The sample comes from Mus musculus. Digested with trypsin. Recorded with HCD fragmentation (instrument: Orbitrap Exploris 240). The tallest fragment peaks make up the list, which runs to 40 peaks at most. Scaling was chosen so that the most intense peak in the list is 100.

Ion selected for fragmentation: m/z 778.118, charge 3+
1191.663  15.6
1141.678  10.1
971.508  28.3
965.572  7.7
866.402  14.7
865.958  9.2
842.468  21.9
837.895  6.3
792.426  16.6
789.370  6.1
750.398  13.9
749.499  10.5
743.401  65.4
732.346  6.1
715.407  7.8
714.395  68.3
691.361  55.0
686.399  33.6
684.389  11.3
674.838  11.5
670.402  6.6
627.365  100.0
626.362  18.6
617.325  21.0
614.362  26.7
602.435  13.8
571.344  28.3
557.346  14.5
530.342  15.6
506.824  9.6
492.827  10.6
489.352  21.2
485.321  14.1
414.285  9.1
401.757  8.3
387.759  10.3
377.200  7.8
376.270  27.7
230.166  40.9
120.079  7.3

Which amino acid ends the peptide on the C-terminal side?
Lysine, symbol K.

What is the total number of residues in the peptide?
14 residues long.

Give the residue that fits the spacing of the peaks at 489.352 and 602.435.
Between the peaks lies a gap of 113.083, matching leucine or isoleucine (L/I), for which the residue mass is 113.084.

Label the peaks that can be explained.
376.270 (y(1) +K(tmt)) | 489.352 (y(2) +I) | 602.435 (y(3) +I) | 749.499 (y(4) +F) | 965.572 (y(6) +SE) | 1191.663 (y(8) +PE) | 401.757 (b(3)(2+) +(tmt)-TNK(tmt)) | 506.824 (b(5)(2+) +PL) | 1141.678 (b(6) +E) | 571.344 (b(6)(2+)) | 684.389 (b(8)(2+) +PE) | 792.426 (b(10)(2+) +SE) | 865.958 (b(11)(2+) +F) | 120.079 (immonium F) | 230.166 (whole tag)

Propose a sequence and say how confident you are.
{"(tmt)-TNK(tmt)PLEPESEFIIK(tmt)": "99%"}

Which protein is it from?
Cadherin 18 (Cdh18, E9Q9Q6), residues 135 to 148.

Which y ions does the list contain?
y1, y2, y3, y4, y6 and y8.

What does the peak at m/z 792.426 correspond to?
It is b(10)(2+) at m/z 792.426: the first 10 residues (TNKPLEPESE), charge 2+.